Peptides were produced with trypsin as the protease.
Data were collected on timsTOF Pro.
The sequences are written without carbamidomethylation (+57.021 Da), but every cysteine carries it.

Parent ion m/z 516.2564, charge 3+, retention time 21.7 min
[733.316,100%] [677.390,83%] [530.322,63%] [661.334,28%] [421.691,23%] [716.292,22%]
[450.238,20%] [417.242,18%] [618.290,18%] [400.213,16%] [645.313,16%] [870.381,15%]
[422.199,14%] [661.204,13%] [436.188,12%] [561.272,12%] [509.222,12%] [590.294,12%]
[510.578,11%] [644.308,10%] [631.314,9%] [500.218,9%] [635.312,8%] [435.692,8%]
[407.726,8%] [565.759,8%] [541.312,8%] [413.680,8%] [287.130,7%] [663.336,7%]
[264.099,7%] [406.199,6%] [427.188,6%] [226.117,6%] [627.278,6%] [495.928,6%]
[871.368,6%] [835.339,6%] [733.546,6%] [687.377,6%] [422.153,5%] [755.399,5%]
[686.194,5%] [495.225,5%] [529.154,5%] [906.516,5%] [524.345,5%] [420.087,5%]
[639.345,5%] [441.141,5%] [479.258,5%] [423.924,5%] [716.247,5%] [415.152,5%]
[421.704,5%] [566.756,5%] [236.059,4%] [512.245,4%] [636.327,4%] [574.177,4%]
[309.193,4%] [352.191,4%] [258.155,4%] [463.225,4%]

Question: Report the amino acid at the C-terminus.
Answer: Arginine (R)

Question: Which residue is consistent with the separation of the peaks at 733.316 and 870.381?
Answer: The difference is 137.065, which corresponds to histidine (H), residue mass 137.059.

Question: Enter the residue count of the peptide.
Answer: Residue count: 12.

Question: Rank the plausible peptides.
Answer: REFQGDHFLLER
ID confidence: 99%
Not ruled out: none

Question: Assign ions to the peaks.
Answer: 258.155 (a2+); 287.130 (y2-NH3+); 400.213 (y3-NH3+); 407.726 (y6++); 417.242 (y3+); 435.692 (b7++); 500.218 (b8-H2O++); 509.222 (b8++); 510.578 (precursor-NH3+++); 530.322 (y4+); 561.272 (b4+); 565.759 (b9++); 590.294 (a5+); 618.290 (b5+); 631.314 (y10++); 677.390 (y5+); 716.292 (b6-NH3+); 733.316 (b6+); 870.381 (b7+)

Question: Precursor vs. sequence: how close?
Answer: Expected m/z 516.2636; deviation -13.9 ppm.

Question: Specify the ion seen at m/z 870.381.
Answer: The peak at m/z 870.381 is b7+: the first 7 residues (REFQGDH), charge 1+.

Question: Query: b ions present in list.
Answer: b4, b5, b6, b7, b8 and b9.